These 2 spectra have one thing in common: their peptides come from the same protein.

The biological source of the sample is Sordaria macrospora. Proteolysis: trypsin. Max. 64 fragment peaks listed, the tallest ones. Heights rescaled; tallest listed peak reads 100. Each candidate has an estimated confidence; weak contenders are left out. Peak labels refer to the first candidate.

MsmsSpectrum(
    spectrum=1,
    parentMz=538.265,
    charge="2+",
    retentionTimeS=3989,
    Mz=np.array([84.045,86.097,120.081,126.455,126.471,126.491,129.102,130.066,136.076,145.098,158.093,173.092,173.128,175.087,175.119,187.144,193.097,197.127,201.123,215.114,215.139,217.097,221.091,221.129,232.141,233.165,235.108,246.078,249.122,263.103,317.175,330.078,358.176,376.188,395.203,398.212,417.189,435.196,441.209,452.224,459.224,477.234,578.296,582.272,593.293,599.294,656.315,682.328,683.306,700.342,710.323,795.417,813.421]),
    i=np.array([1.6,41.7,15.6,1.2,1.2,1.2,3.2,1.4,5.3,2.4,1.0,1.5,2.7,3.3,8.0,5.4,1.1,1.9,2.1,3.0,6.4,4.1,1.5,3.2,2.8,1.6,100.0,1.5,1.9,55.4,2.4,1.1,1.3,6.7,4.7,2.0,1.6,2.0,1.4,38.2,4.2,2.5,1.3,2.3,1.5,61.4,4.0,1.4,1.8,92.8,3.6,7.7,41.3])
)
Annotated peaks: [(175.12, "y1"), (232.14, "y2"), (395.20, "y3"), (452.22, "y4"), (599.29, "y5"), (700.34, "y6"), (813.42, "y7"), (263.10, "b2"), (376.19, "b3"), (477.23, "b4"), (158.09, "y1-NH3"), (215.11, "y2-NH3"), (435.20, "y4-NH3"), (582.27, "y5-NH3"), (682.33, "y6-H2O"), (795.42, "y7-H2O"), (398.21, "y7-H2O++"), (358.18, "b3-H2O"), (459.22, "b4-H2O"), (235.11, "a2"), (187.14, "internal LT-CO"), (193.10, "internal GY-CO"), (197.13, "internal LT-H2O"), (215.14, "internal LT"), (221.09, "internal GY"), (221.13, "internal TF-CO"), (249.12, "internal TF"), (86.10, "imm L/I"), (120.08, "imm F"), (136.08, "imm Y")]
Shortlist:
- DFLTFGYGR 0.99

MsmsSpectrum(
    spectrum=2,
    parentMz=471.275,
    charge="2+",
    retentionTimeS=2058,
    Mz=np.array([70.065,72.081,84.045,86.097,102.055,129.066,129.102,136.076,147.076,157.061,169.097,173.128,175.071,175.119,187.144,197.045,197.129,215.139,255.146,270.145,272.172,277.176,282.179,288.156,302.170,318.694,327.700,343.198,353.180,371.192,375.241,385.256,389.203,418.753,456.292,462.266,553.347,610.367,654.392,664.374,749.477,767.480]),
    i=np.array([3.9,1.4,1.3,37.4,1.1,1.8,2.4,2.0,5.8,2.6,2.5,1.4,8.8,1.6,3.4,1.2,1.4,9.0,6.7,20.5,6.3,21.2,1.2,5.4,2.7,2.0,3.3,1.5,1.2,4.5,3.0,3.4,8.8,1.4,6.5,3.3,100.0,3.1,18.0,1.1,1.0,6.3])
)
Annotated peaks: [(175.12, "y1"), (272.17, "y2"), (385.26, "y3"), (456.29, "y4"), (553.35, "y5"), (277.18, "y5++"), (654.39, "y6"), (327.70, "y6++"), (767.48, "y7"), (175.07, "b2"), (288.16, "b3"), (389.20, "b4"), (255.15, "y2-NH3"), (318.69, "y6-H2O++"), (375.24, "y7-H2O++"), (418.75, "y8-H2O++"), (157.06, "b2-H2O"), (270.15, "b3-H2O"), (371.19, "b4-H2O"), (147.08, "a2"), (462.27, "precursor-H2O++"), (169.10, "internal PA"), (187.14, "internal LT-CO"), (197.13, "internal LT-H2O"), (215.14, "internal LT"), (282.18, "internal PAL"), (302.17, "internal SLT"), (70.07, "imm P"), (86.10, "imm L/I")]
Shortlist:
- SSLTPALPR 0.99

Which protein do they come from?
Cytochrome P450 monooxygenase (SMACR_07675, A0A8S8ZVN8).

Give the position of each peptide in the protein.
SSLTPALPR (142-150), DFLTFGYGR (465-473).

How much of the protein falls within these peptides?
18 of 531 residues, which is 3%.